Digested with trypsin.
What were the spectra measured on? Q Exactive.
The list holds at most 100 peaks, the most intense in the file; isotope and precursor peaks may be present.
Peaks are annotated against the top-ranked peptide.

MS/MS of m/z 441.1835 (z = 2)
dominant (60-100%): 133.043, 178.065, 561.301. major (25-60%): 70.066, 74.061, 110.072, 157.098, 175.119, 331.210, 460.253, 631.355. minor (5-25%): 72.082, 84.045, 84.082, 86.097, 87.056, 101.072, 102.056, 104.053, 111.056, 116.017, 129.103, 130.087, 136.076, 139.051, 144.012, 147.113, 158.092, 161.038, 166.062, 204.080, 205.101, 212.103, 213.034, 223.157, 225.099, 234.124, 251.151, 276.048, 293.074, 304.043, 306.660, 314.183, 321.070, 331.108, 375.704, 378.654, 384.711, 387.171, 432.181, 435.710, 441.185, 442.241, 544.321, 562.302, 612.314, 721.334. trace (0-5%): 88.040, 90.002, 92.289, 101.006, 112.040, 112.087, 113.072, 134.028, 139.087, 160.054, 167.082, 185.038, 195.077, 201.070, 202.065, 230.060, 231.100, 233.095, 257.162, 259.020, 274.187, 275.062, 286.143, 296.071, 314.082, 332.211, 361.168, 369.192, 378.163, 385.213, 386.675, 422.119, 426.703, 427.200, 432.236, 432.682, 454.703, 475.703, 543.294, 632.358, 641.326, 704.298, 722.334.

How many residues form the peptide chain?
7 residues long.

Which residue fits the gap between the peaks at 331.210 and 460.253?
The difference is 129.043, which corresponds to glutamate (E), residue mass 129.043.

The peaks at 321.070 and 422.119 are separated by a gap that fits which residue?
The spacing comes out at 101.049. That corresponds to threonine (T), residue mass 101.048.

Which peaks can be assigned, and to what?
y5	561.301
a1	133.043
y3	331.210
y4	460.253
y1	175.119
immonium T	74.061
y6	721.334
y5 isotope	562.302
immonium E-H2O	84.045
prec-H2O++	432.181
b2	321.070
y4-H2O	442.241
y1-NH3	158.092
immonium V	72.082
prec++	441.185
y3-NH3	314.183
a2	293.074
immonium E	102.056
b3	422.119
y6 isotope	722.334
immonium R-NH3	112.087
y6++	361.168
y5-H2O	543.294
int. EGV	286.143
y2	274.187
prec-H2O++ isotope	432.682
y2-NH3	257.162
y3 isotope	332.211

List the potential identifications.
C[+57.0215]C[+57.0215]TEGVR - confident

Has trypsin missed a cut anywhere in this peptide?
Missed cleavages: none.

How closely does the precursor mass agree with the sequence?
The calculated m/z comes out at 441.1838, for an error of -0.8 ppm.

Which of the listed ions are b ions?
b2 and b3.